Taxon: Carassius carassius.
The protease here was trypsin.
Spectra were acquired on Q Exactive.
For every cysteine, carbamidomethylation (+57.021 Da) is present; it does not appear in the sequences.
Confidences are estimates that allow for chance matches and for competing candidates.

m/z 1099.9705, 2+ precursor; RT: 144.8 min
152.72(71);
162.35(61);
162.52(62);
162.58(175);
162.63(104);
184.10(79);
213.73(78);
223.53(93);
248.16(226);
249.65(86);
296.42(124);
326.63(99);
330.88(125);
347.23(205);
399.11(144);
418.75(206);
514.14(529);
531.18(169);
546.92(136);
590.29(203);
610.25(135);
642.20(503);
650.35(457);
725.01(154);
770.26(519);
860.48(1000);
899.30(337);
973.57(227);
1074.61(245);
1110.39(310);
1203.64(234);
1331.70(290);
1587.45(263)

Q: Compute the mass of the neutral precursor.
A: Result 2197.926 Da; calc: (m/z − 1.00728) × 2.

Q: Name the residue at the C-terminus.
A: Lysine [K].

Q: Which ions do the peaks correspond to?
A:
mz,ion
248.16,y2
347.23,y3
860.48,y8
973.57,y9
1074.61,y10
1331.70,y12
399.11,b4-98
514.14,b5-98
642.20,b6-98
770.26,b7-98
899.30,b8-98

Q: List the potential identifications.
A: {"(ac)-S(ph)GDDDQQEQTIADDLVVTK": "99%"}

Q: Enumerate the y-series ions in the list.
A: y2, y3, y8, y9, y10 and y12.

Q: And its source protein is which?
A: Proliferation-associated protein 2G4-like (LOC113065453, A0A6P6M7B9, Carassius auratus), residues 2 to 20 (shared; other genes: 1).